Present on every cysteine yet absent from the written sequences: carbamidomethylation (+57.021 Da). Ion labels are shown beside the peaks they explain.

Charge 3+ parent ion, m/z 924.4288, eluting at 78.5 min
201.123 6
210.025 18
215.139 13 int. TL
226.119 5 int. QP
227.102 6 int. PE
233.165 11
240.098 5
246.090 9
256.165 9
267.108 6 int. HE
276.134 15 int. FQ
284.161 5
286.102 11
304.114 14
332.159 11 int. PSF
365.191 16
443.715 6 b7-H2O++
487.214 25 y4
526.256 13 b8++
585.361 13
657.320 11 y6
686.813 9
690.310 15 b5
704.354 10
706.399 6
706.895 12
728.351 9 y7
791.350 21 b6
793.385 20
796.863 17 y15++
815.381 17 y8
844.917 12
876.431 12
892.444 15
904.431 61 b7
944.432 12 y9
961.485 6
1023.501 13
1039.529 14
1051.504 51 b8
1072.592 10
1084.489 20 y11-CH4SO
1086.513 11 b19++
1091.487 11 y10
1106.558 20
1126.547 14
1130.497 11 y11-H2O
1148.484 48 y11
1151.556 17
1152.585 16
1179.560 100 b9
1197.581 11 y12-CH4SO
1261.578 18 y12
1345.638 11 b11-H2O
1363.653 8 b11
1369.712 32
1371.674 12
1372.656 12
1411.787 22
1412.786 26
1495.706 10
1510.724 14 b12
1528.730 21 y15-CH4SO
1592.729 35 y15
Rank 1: FRCPETLFQPSFIGM[Oxidation]ESAGIHETT - 0.99
Chemical formula: C122H183N31O39S2; Error: -3.1 ppm; Bonds covered: 15 of 23; Precursor neutral mass: 2770.265 Da

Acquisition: The sample under study is from Homo sapiens. Sample conditions: material: lung tissue; clinical group: adjacent non-malignant lung tissue; method: nanoLC-MS/MS, Q Exactive Plus, data-dependent, label-free. Fragmentation = HCD.